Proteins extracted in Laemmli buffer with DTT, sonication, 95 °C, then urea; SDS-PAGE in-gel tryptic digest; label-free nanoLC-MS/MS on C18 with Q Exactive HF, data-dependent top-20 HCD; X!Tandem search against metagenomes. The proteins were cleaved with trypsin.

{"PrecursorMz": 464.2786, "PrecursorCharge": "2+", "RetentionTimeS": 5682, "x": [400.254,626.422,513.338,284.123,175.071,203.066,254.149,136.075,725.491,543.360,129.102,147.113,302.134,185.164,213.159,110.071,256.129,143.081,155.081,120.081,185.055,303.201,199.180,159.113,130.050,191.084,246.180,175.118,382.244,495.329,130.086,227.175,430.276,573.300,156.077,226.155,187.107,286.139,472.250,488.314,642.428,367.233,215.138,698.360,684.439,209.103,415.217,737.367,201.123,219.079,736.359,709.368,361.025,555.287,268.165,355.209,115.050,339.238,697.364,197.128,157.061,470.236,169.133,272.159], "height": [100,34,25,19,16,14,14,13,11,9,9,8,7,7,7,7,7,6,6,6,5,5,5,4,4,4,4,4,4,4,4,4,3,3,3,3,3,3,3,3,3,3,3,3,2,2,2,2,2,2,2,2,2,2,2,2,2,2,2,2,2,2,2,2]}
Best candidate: DSVLIPGVK
Confidence: 99%
Modifications: none; Calculated monoisotopic mass: 926.5437 Da; Backbone bonds with an ion: 7 of 8; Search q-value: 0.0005
Fragment assignments: 400.254 y4, 626.422 y6, 513.338 y5, 284.123 b3-H2O, 175.071 a2, 203.066 b2, 254.149 int(PGV), 725.491 y7, 129.102 y1-H2O, 147.113 y1, 302.134 b3, 185.164 int(VL-CO), 213.159 int(VL), 155.081 int(PG), 185.055 b2-H2O, 303.201 y3, 199.180 int(LI-CO), 159.113 int(SV-CO), 246.180 y2, 382.244 y4-H2O, 130.086 y1-NH3, 227.175 int(LI), 187.107 int(SV), 367.233 int(IPGV), 415.217 b4, 268.165 int(IPG)